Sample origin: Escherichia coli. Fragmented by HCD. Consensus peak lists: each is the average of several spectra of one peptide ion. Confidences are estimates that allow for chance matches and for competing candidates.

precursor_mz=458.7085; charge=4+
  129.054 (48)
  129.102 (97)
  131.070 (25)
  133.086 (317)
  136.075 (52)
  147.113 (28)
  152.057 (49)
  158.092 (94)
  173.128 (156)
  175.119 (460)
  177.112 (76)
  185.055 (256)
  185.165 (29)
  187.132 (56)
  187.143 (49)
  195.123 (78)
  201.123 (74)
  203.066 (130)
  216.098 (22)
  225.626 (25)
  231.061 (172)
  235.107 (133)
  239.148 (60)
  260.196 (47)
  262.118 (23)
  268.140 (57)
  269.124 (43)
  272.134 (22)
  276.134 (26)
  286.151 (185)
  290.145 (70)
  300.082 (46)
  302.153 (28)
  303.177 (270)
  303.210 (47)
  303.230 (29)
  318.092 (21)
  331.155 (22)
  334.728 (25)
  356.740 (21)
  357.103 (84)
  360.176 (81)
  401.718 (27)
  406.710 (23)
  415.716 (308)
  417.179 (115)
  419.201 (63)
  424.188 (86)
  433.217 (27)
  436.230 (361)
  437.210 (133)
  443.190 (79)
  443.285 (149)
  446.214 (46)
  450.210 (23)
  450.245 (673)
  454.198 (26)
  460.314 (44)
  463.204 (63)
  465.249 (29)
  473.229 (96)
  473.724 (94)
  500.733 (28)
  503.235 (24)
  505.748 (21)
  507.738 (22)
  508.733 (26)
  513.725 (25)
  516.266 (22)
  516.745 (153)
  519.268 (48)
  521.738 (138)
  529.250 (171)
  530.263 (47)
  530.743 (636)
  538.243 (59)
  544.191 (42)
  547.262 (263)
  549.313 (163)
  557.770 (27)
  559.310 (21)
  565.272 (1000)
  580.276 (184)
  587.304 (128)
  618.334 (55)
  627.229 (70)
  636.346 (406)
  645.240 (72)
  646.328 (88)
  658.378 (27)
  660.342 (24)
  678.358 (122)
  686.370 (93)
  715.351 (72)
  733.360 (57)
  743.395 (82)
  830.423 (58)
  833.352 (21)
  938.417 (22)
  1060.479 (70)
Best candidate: DDSGVHH[Phospho]LNVLDFQR
Est. probability: 99%
Alternative assignments: none
Mods: phosphorylation on H7
Chemical formula: C75H115N24O28P
Intensity explained: 34%
Backbone bonds with an ion: 7 of 14
Organism: Escherichia coli
Residues the ladder does not order: G4-V10
Fragment ions: 158.092 (y1-NH3+); 175.119 (y1+); 203.066 (a2+); 225.626 (y3++); 231.061 (b2+); 286.151 (y2-NH3+); 300.082 (b3-H2O+); 303.177 (y2+); 318.092 (b3+); 357.103 (b4-H2O+); 433.217 (y3-NH3+); 450.245 (y3+); 547.262 (y4-H2O+); 565.272 (y4+); 660.342 (y5-H2O+); 678.358 (y5+)